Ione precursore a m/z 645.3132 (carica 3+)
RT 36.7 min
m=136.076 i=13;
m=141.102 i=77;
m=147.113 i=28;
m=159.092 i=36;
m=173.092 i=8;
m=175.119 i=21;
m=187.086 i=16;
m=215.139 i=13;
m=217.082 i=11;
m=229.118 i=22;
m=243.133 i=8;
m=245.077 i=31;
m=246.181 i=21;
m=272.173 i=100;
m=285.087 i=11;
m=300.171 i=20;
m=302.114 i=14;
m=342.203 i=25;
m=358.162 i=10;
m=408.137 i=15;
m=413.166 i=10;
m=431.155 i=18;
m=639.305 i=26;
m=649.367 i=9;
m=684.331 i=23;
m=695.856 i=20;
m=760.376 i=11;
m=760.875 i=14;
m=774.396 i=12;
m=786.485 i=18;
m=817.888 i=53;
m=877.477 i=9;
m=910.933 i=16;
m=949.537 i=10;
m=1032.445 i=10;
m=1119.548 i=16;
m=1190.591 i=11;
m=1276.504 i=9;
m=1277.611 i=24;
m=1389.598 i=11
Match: IWDEISAAC(cam)ERDEIVK
Chance of being right: 0.99
Molecular formula: C83H132N22O29S; Calculated mass: 1932.9251 Da; Error: -3.8 ppm; Explained intensity: 63%; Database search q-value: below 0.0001; Protein match: Small ribosomal subunit protein bS1 (rpsA, Q1D5U8); Residues: 111-126; Observed mass: 1932.918 Da
What each peak is: [(147.11, "y1"), (159.09, "Imm-W"), (215.14, "internal-EI-CO"), (217.08, "internal-DE-CO"), (243.13, "internal-EI"), (245.08, "internal-DE"), (246.18, "y2"), (272.17, "a2"), (300.17, "b2"), (302.11, "internal-WD"), (342.20, "internal-EIV"), (358.16, "internal-DEI"), (431.16, "internal-WDE"), (639.31, "y11++"), (695.86, "y12++"), (760.38, "y13++"), (760.88, "y13++ iso1"), (817.89, "y14++"), (910.93, "y15++"), (1119.55, "y9"), (1190.59, "y10"), (1277.61, "y11")]

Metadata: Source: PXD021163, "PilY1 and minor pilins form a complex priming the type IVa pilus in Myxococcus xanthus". Sampled organism(s): Myxococcus xanthus DK 1622. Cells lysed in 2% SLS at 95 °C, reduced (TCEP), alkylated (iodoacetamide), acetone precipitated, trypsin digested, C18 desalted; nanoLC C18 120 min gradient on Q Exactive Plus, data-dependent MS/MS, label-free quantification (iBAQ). Sample details: strain: DK1622 derivative. The proteins were cleaved with trypsin.